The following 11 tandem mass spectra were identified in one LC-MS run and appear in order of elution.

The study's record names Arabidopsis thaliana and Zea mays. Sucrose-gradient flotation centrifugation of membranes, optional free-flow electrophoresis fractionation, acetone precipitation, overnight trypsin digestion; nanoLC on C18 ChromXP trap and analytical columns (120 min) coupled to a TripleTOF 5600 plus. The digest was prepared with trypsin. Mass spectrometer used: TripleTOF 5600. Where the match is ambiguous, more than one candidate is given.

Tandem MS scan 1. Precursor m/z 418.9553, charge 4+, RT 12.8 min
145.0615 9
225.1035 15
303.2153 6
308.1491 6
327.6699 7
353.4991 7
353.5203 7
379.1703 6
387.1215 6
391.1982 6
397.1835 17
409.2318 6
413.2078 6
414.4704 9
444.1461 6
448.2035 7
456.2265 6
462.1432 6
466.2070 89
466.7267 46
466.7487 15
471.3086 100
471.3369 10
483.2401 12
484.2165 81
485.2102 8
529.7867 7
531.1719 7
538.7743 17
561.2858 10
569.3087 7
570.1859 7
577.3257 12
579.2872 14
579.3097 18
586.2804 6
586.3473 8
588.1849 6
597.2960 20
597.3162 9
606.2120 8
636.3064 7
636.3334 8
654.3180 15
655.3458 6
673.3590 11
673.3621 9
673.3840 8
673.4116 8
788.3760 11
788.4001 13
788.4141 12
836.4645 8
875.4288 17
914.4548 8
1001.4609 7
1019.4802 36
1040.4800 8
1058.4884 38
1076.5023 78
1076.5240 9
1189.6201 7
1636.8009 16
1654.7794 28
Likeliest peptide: HSTASLGSGSDSDPAKR
Confidence: near certain, 99%
Calculated mass: 1671.7812 Da
Observed mass: 1671.792 Da
Order taken from the database: H1-S2, T3-A4, P14-A15, K16-R17
Matched peaks: 471.3086 (y4), 466.2070 (b5-H2O), 484.2165 (b5), 1076.5023 (y11), 466.7267 (y9^2), 1058.4884 (y11-H2O), 1019.4802 (y10), 597.2960 (b6), 397.1835 (b4), 875.4288 (y8), 225.1035 (b2), 654.3180 (b7), 579.2872 (b6-H2O), 788.4001 (y7), 673.3621 (y6), 145.0615 (internal GS), 914.4548 (y9-H2O), 586.3473 (y5), 327.6699 (b7^2), 636.3064 (b7-H2O), 1001.4609 (y10-H2O), 1189.6201 (y12), 569.3087 (y5-NH3), 456.2265 (a5), 586.2804 (y12-H2O^2), 655.3458 (y6-H2O), 379.1703 (b4-H2O), 303.2153 (y2)

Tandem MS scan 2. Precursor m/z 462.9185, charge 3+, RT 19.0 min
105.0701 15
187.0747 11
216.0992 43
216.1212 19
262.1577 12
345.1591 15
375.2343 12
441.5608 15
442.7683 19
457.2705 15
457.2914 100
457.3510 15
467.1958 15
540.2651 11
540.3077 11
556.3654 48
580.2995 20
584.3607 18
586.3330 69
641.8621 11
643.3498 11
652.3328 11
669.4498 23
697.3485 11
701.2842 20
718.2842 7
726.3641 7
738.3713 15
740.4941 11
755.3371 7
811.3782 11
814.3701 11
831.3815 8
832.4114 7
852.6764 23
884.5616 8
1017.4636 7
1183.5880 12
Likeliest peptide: SQESAGSALVPGKR
Confidence: very likely, 90%
Calculated mass: 1385.7263 Da
Observed mass: 1385.734 Da
Order taken from the database: S1-Q2, E3-A5, G6-S7, P11-R14
Matched peaks: 457.2914 (y4), 586.3330 (y12^2), 556.3654 (y5), 216.0992 (b2), 669.4498 (y6), 701.2842 (b8-NH3), 442.7683 (y9^2), 641.8621 (y13-NH3^2), 740.4941 (y7), 814.3701 (b9-NH3), 831.3815 (b9), 884.5616 (y9), 718.2842 (b8)

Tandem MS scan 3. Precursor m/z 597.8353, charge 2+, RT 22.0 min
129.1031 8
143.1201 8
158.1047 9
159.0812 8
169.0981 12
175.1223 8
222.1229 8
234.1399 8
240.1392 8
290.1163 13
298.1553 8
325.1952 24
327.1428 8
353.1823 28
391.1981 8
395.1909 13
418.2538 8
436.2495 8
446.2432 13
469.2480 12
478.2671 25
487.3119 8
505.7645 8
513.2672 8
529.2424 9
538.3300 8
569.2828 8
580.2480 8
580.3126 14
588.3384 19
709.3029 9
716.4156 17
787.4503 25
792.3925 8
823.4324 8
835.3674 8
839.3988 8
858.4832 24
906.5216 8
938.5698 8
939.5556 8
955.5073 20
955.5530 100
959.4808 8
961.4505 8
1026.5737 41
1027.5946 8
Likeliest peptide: APAPAAQTAAGLR
Confidence: near certain, 99%
Calculated mass: 1193.6517 Da
Protein: Syntaxin-132 (ZEAMMB73_Zm00001d035331, A0A1D6LFH1)
Location: 102-114
Observed mass: 1193.656 Da
Order taken from the database: A1-P2, A9-L12
Matched peaks: 955.5530 (y10), 1026.5737 (y11), 478.2671 (y10^2), 787.4503 (y8), 858.4832 (y9), 588.3384 (y6), 716.4156 (y7), 169.0981 (b2), 469.2480 (y10-H2O^2), 175.1223 (y1), 222.1229 (b3-H2O), 240.1392 (b3), 487.3119 (y5)

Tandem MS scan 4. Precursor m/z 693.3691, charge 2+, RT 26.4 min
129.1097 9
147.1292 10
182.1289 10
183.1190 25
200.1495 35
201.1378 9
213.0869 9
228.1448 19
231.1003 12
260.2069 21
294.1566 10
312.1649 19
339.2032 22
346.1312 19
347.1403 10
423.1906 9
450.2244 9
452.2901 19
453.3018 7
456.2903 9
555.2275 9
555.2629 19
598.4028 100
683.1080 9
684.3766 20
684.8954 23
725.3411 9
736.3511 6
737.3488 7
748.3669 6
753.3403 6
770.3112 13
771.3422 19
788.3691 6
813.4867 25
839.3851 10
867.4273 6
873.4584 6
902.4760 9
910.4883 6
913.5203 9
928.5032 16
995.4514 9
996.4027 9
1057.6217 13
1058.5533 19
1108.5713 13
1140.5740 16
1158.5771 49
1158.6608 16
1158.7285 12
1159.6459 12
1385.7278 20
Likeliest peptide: QVTEDSQPQLLK
Confidence: very likely, 90%
Calculated mass: 1384.7198 Da
Observed mass: 1384.724 Da
Order taken from the database: Q1-V2, T3-E4, S6-Q7, P8-L10, L11-K12
Matched peaks: 598.4028 (y5), 1158.5771 (y10), 200.1495 (a2), 813.4867 (y7), 339.2032 (internal PQL), 260.2069 (y2), 1385.7278 (prec), 684.3766 (prec-H2O^2), 312.1649 (b3-NH3), 346.1312 (internal TED), 771.3422 (b7-NH3), 228.1448 (b2), 452.2901 (internal PQLL), 1140.5740 (y10-H2O), 928.5032 (y8), 770.3112 (b7-H2O), 1108.5713 (b10-H2O), 231.1003 (internal TE), 347.1403 (internal TED+i), 555.2275 (b5-H2O), 213.0869 (internal TE-H2O), 995.4514 (b9-H2O), 996.4027 (b9-NH3), 910.4883 (y8-H2O), 788.3691 (b7), 867.4273 (b8-H2O)

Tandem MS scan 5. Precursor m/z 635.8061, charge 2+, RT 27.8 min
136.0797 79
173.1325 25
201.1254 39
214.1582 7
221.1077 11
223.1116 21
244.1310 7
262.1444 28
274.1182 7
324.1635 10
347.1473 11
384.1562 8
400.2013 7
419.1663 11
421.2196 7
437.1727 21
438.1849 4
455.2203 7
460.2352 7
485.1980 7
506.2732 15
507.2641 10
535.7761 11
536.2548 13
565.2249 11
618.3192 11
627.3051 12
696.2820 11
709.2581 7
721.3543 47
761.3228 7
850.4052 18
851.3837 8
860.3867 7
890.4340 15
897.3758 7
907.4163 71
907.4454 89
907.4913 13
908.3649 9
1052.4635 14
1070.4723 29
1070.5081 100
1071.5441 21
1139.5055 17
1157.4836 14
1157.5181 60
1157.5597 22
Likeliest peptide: ISYGESQMLDK
Confidence: near certain, 99%
Calculated mass: 1269.5911 Da
Observed mass: 1269.598 Da
Order taken from the database: S6-Q7, M8-L9, D10-K11
Matched peaks: 136.0797 (Imm-Y), 907.4163 (y8), 1157.5181 (y10), 721.3543 (y6), 201.1254 (b2), 1070.4723 (y9), 262.1444 (y2), 173.1325 (a2), 437.1727 (internal SYGE), 850.4052 (y7), 1139.5055 (y10-H2O), 506.2732 (y4), 890.4340 (y8-NH3), 1052.4635 (y9-H2O), 627.3051 (prec-NH3^2), 347.1473 (internal SQM), 244.1310 (y2-H2O), 421.2196 (b4)

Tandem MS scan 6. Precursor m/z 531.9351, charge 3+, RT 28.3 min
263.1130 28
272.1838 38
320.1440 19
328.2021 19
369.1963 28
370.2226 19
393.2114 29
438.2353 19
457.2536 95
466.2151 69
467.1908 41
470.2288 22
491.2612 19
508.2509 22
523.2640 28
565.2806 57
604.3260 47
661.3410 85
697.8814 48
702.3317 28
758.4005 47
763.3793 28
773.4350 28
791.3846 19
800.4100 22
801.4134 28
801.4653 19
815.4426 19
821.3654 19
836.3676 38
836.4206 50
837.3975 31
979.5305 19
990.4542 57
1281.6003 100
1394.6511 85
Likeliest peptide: DNVHVVGDPGFANPR
Confidence: very likely, 90%
Calculated mass: 1592.7696 Da
Observed mass: 1592.783 Da
Order taken from the database: D1-H4, V6-D8, A12-N13, P14-R15
Matched peaks: 457.2536 (y4), 661.3410 (y6), 466.2151 (b4), 990.4542 (b10), 565.2806 (b5), 604.3260 (y5), 758.4005 (y7), 272.1838 (y2), 836.3676 (b8), 369.1963 (y3-NH3)

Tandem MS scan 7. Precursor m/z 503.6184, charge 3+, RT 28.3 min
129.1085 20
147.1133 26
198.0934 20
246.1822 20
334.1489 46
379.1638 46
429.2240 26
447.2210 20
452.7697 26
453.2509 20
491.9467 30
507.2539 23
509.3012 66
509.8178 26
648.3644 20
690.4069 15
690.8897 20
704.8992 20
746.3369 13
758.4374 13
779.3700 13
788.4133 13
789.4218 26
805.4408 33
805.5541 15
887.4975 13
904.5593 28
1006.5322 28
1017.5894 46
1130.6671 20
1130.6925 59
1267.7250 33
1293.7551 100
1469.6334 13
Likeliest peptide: TNYLLVDNKTTVK
Confidence: near certain, 99%
Calculated mass: 1507.8246 Da
Observed mass: 1507.833 Da
Order taken from the database: T1-N2, N8-T11
Matched peaks: 1293.7551 (y11), 509.3012 (y9^2), 379.1638 (b3), 1017.5894 (y9), 805.4408 (y7), 147.1133 (y1), 452.7697 (y8^2), 198.0934 (b2-H2O), 246.1822 (y2), 1130.6671 (y10), 690.4069 (y6), 788.4133 (y7-NH3), 887.4975 (y8-NH3)

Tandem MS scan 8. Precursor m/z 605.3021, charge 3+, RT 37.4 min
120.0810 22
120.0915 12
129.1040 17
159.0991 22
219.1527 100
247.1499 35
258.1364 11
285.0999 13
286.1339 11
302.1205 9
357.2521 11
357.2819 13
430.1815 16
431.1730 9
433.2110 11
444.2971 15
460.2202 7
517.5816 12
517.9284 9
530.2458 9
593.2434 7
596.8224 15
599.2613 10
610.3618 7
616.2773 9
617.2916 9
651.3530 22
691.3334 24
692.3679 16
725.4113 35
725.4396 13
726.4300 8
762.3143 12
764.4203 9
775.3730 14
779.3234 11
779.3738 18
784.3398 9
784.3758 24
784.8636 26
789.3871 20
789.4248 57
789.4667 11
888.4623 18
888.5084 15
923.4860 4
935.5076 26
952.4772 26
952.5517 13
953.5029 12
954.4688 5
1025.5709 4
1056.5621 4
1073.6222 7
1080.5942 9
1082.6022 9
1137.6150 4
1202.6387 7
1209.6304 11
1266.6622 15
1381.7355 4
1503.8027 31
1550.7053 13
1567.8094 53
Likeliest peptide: FVWDEGKYPTM[Oxidation]SPLK
Confidence: near certain, 99%
Calculated mass: 1812.8757 Da
Observed mass: 1812.884 Da
Order taken from the database: F1-V2, T10-M11, P13-K15
Matched peaks: 219.1527 (a2), 789.4248 (y7), 1567.8094 (y13), 247.1499 (b2), 952.4772 (y8), 691.3334 (y12^2), 784.3758 (y13^2), 120.0810 (Imm-F), 129.1040 (y1-H2O), 692.3679 (y6), 444.2971 (y4), 1266.6622 (y11), 775.3730 (y13-H2O^2), 1550.7053 (y13-NH3), 357.2521 (y3), 433.2110 (b3), 1080.5942 (y9), 530.2458 (b4-H2O), 1073.6222 (y10-CH4SO), 1202.6387 (y11-CH4SO), 1137.6150 (y10)

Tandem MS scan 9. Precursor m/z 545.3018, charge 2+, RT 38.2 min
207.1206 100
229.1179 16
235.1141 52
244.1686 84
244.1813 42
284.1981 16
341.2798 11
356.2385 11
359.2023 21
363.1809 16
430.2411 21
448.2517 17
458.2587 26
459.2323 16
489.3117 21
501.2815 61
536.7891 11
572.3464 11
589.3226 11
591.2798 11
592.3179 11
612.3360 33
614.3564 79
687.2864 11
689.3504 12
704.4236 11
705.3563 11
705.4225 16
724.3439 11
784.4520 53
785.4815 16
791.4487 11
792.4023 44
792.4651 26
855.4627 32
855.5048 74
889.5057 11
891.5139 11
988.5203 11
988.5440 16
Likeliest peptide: SFAGLLAADPK
Confidence: near certain, 99%
Calculated mass: 1088.5866 Da
Observed mass: 1088.589 Da
Order taken from the database: S1-F2, P10-K11
Matched peaks: 207.1206 (a2), 244.1686 (y2), 614.3564 (y6), 855.5048 (y9), 501.2815 (y5), 784.4520 (y8), 235.1141 (b2), 458.2587 (b5-H2O), 359.2023 (y3), 430.2411 (y4), 284.1981 (internal GLL), 363.1809 (b4), 589.3226 (b6), 536.7891 (prec-NH3^2)

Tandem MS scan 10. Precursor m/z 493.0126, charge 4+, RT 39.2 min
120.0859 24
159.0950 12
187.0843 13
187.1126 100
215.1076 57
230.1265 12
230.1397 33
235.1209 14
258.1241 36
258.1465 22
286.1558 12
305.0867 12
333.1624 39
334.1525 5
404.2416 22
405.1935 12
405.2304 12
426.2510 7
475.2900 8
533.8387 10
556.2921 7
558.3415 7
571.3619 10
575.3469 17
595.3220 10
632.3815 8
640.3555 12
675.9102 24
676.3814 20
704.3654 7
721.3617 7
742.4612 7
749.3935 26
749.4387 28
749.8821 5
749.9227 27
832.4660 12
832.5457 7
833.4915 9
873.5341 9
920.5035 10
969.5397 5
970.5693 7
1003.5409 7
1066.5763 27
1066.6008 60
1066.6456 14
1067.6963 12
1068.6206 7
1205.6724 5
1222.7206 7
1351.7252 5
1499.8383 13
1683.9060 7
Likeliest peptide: DVAWFANVPHKELSVEK
Confidence: near certain, 99%
Calculated mass: 1968.0105 Da
Observed mass: 1968.021 Da
Order taken from the database: D1-V2, F5-A6, N7-V8, L13-K17
Matched peaks: 187.1126 (a2), 1066.6008 (y9), 215.1076 (b2), 333.1624 (internal FAN), 749.3935 (y13^2), 258.1465 (a3), 575.3469 (y5), 640.3555 (y11^2), 405.1935 (internal AWF), 832.4660 (y7), 704.3654 (y6), 1683.9060 (y14), 969.5397 (y8)

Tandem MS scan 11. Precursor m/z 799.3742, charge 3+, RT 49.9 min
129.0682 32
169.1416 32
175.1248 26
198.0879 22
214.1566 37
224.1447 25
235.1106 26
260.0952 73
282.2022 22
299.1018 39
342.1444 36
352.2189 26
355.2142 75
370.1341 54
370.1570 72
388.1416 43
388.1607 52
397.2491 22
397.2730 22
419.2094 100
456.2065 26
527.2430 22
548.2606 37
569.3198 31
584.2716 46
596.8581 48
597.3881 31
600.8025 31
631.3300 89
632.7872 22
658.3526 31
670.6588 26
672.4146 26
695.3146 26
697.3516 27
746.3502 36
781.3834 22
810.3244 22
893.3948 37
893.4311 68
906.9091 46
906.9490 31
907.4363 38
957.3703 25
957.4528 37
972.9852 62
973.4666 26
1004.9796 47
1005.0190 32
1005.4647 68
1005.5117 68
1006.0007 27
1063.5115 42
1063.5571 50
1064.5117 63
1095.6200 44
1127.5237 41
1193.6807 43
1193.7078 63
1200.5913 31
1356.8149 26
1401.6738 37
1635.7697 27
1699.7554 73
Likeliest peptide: AGSGDPVLSFNSHGLFDFEPM[Oxidation]R
Confidence: near certain, 99%
Calculated mass: 2395.0903 Da
Observed mass: 2395.101 Da
Order taken from the database: A1-G2, S3-D5, P6-V7, S9-S12, G14-F16, P20-M21
Matched peaks: 419.2094 (y3), 355.2142 (y3-CH4SO), 1699.7554 (y14), 1005.4647 (y17^2+i), 972.9852 (y17-CH4SO^2), 370.1341 (b5-H2O), 1004.9796 (y17^2), 584.2716 (b7), 906.9091 (y15^2), 388.1416 (b5), 1063.5115 (y9-CH4SO), 1127.5237 (y9), 548.2606 (y4), 1401.6738 (y12-CH4SO), 746.3502 (y6-CH4SO), 129.0682 (b2), 600.8025 (y10-CH4SO^2), 658.3526 (internal PVLSFN), 1200.5913 (y10-CH4SO), 697.3516 (b8), 1635.7697 (y14-CH4SO), 175.1248 (y1), 695.3146 (y5), 527.2430 (y8-NH3^2), 397.2491 (internal PVLS), 198.0879 (b3-H2O), 632.7872 (y10^2), 810.3244 (y6)